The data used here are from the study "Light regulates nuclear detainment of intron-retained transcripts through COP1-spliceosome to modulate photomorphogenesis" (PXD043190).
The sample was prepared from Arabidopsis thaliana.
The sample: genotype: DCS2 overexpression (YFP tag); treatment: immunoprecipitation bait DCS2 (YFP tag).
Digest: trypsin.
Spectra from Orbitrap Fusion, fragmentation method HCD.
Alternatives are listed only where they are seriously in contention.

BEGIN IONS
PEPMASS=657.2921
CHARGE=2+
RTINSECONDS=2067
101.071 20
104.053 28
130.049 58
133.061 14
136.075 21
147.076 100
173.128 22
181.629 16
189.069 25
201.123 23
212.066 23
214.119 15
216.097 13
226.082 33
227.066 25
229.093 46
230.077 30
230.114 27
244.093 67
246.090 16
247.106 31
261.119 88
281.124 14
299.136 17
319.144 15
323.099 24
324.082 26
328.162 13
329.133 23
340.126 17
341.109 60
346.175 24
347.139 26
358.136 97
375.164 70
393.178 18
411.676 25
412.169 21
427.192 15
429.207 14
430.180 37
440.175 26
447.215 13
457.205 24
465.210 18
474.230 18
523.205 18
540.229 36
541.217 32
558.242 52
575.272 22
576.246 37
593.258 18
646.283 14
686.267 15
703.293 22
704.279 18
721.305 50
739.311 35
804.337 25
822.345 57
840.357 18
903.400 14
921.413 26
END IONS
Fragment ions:
* 147.076 = y1
* 261.119 = y2
* 375.164 = y3
* 474.230 = y4
* 575.272 = y5
* 189.069 = b2
* 246.090 = b3
* 347.139 = b4
* 576.246 = b6
* 739.311 = b7
* 840.357 = b8
* 130.049 = y1-NH3
* 244.093 = y2-NH3
* 358.136 = y3-NH3
* 457.205 = y4-NH3
* 430.180 = b5-H2O
* 721.305 = b7-H2O
* 822.345 = b8-H2O
* 921.413 = b9-H2O
* 319.144 = a4
* 173.128 = internal TV-CO
* 201.123 = internal TV
* 214.119 = internal VN
* 216.097 = internal GGT
* 229.093 = internal NN
* 230.114 = internal TQ
* 328.162 = internal VNN
* 393.178 = internal TQY
* 429.207 = internal TVNN
* 101.071 = Q immonium
* 104.053 = M immonium
* 136.075 = Y immonium
Ranked matches: {"MGGTTQYTVNNQ": "almost certain"}
Modified residues: none | Formula: C53H84N16O21S | Calculated mass: 1312.5718 Da | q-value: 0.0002 | Precursor neutral mass: 1312.570 Da | Cleavage: one end was not made by the enzyme | Residues whose order the peaks leave open: M1-G2, T5-Q6